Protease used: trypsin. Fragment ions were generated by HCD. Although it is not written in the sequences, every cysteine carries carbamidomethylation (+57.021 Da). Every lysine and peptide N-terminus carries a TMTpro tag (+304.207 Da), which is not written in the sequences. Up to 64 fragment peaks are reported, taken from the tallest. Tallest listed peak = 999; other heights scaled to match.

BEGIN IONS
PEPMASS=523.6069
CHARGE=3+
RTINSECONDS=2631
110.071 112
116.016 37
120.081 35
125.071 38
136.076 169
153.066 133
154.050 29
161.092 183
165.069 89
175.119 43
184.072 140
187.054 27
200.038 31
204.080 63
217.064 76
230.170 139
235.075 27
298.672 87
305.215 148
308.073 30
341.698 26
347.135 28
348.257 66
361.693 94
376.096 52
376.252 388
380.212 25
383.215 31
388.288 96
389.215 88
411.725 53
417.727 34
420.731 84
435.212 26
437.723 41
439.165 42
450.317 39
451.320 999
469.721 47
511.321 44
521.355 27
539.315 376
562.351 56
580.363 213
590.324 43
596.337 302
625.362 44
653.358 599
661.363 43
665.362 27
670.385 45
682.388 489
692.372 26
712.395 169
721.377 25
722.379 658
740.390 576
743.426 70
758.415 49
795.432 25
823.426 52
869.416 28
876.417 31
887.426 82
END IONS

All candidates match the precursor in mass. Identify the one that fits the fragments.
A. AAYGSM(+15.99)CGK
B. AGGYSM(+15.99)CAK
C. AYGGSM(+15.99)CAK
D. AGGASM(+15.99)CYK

AYGGSM(+15.99)CAK, candidate C. A count of matched b and y ions gives 2 for A, 7 for B, 9 for C and 2 for D.

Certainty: very strong, 99%
Fragment matches:
136.076 imm. Y
217.064 internal-SM(+15.99)-H2O
235.075 internal-SM(+15.99)
305.215 whole tag
308.073 internal-M(+15.99)C
341.698 y3++
348.257 a1
376.252 b1
451.320 y1
511.321 a2
539.315 b2
596.337 b3
625.362 a4
653.358 b4
665.362 y3-NH3
682.388 y3
712.395 a5
722.379 b5-H2O
740.390 b5
823.426 b6-CH4SO
869.416 b6-H2O
887.426 b6